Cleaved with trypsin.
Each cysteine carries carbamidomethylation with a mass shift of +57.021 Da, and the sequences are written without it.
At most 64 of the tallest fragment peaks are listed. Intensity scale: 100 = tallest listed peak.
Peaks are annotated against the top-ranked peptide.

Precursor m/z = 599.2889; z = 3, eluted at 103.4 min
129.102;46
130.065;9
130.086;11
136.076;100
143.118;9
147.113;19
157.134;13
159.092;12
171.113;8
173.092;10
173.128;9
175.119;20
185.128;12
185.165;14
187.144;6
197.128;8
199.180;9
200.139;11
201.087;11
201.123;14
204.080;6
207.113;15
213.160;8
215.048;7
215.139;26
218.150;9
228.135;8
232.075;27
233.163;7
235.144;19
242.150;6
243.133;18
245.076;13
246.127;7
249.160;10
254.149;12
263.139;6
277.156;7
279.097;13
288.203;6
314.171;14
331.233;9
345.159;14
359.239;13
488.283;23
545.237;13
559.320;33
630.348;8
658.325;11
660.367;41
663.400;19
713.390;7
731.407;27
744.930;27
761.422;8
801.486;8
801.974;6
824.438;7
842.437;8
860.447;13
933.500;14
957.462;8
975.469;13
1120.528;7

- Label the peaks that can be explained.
  136.076 immonium Y | 157.134 IA-CO internal | 173.092 AT internal | 175.119 y1 | 185.128 IA internal | 201.087 AE internal | 204.080 a2 | 215.139 EI-CO internal | 232.075 b2 | 243.133 EI internal | 245.076 DE internal | 249.160 IY-CO internal | 277.156 IY internal | 279.097 YD internal | 288.203 y2 | 314.171 IAE internal | 345.159 b3 | 359.239 y3 | 488.283 y4 | 545.237 b5 | 559.320 y5 | 658.325 b6 | 660.367 y6 | 713.390 y7-H2O | 731.407 y7 | 842.437 y8-H2O | 860.447 y8 | 957.462 y9-H2O | 975.469 y9 | 1120.528 y10-H2O

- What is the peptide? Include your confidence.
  {"ACIAEIYDEATAEAIR": 0.99}

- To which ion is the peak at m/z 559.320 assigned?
  For m/z 559.320, the assignment is y5: the last 5 residues (AEAIR), charge 1+.

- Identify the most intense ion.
  At m/z 136.076: immonium Y, corresponding to the immonium ion of tyrosine.